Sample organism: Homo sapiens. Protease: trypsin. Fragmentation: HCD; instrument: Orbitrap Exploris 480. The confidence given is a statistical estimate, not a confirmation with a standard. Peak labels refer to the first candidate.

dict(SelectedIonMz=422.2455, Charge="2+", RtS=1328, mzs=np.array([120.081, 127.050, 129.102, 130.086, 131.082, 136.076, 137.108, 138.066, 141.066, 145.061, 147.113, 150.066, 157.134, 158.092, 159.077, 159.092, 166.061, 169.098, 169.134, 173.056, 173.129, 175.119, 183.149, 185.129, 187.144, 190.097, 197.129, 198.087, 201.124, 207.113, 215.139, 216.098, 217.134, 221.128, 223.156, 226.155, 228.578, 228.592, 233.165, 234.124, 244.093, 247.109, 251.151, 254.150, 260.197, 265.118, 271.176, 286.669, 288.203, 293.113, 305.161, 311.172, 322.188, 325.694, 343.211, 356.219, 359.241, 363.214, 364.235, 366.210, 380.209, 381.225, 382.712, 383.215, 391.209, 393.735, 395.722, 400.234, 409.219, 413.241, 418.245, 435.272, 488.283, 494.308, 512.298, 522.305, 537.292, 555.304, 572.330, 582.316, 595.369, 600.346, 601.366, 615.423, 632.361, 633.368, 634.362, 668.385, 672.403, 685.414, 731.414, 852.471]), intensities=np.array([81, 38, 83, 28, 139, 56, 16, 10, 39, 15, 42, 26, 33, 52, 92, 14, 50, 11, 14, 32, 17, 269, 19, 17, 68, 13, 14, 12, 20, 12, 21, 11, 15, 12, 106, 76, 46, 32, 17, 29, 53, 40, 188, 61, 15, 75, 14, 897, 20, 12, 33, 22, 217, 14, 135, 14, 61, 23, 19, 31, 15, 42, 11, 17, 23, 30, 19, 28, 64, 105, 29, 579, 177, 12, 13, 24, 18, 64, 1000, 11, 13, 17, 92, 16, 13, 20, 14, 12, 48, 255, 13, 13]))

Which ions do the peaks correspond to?
175.12	y1
322.19	y2
435.27	y3
572.33	y4
286.67	y4^2
685.41	y5
343.21	y5^2
393.74	y6^2
159.08	b2
409.22	b4
522.31	b5
158.09	y1-NH3
305.16	y2-NH3
418.25	y3-NH3
555.30	y4-NH3
668.39	y5-NH3
141.07	b2-H2O
254.15	b3-H2O
391.21	b4-H2O
131.08	a2
381.23	a4
494.31	a5
413.24	prec-H2O^2
187.14	internal TI-CO
197.13	internal TI-H2O
215.14	internal TI
223.16	internal IH-CO
251.15	internal IH
364.24	internal IHL
120.08	F immonium

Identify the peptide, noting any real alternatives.
GTIHLFR
Probability correct: 0.90

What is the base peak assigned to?
Peak at m/z 572.330, assigned y4: the last 4 residues (HLFR), charge 1+.

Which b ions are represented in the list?
b2, b4 and b5.

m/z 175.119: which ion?
The peak at m/z 175.119 belongs to y1, i.e. the last residue (R), charge 1+.